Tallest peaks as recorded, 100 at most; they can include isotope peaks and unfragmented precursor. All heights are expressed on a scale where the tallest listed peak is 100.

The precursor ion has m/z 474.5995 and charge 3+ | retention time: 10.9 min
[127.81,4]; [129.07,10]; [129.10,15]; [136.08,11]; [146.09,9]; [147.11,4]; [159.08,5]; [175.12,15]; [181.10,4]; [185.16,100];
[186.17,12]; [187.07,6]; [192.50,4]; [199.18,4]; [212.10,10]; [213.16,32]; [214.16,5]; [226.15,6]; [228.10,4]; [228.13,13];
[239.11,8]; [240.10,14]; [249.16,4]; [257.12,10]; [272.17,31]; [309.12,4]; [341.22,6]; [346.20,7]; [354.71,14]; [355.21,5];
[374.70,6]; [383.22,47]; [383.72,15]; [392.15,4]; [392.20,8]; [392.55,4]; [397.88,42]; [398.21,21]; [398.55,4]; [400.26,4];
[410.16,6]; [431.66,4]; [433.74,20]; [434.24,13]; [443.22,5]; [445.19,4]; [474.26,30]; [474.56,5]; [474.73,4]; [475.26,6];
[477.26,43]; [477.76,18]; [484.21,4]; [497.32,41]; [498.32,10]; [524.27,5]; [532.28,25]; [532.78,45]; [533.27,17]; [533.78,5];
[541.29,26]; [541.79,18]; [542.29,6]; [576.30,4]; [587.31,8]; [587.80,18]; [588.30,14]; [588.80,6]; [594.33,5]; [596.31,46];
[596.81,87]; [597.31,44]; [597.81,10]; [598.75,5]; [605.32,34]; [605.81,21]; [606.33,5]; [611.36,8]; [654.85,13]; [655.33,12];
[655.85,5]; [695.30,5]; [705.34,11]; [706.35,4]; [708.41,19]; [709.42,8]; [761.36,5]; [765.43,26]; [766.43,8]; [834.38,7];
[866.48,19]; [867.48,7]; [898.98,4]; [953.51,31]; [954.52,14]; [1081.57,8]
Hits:
1) IVQQSTGPNPKPR, 99%
PTMs: none | Formula: C61H104N20O19 | Calculated mass: 1420.7787 Da | Precursor error: -1.4 ppm | Share of listed intensity explained: 72% | Measured neutral mass: 1420.777 Da | Stretches of unproven order: none
Peak identities: [(175.12, "y1"), (272.17, "y2"), (400.26, "y3"), (497.32, "y4"), (249.16, "y4++"), (611.36, "y5"), (708.41, "y6"), (354.71, "y6++"), (765.43, "y7"), (383.22, "y7++"), (866.48, "y8"), (433.74, "y8++"), (953.51, "y9"), (477.26, "y9++"), (1081.57, "y10"), (541.29, "y10++"), (605.32, "y11++"), (654.85, "y12++"), (213.16, "b2"), (341.22, "b3"), (594.33, "y5-NH3"), (346.20, "y6-NH3++"), (374.70, "y7-NH3++"), (532.28, "y10-H2O++"), (532.78, "y10-NH3++"), (596.31, "y11-H2O++"), (596.81, "y11-NH3++"), (185.16, "a2"), (159.08, "internal-TG"), (212.10, "internal-PN"), (226.15, "internal-PK"), (228.13, "internal-VQ"), (257.12, "internal-QQ"), (186.17, "a2 isotope"), (214.16, "b2 isotope"), (355.21, "y6++ isotope"), (383.72, "y7++ isotope"), (434.24, "y8++ isotope"), (477.76, "y9++ isotope"), (498.32, "y4 isotope"), (541.79, "y10++ isotope"), (542.29, "y10++ 2nd isotope"), (597.31, "y11-NH3++ isotope"), (597.81, "y11-NH3++ 2nd isotope"), (605.81, "y11++ isotope"), (709.42, "y6 isotope"), (867.48, "y8 isotope"), (954.52, "y9 isotope")]

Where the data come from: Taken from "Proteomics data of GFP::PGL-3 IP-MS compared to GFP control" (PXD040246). Origin (species): Caenorhabditis elegans. Sample details: material: embryos; treatment: heat stress (26 °C); extract: GFP-Trap immunoprecipitation. Peptides were generated by digestion with trypsin. Peptides were fragmented with HCD and the spectra were recorded on Orbitrap Exploris 480.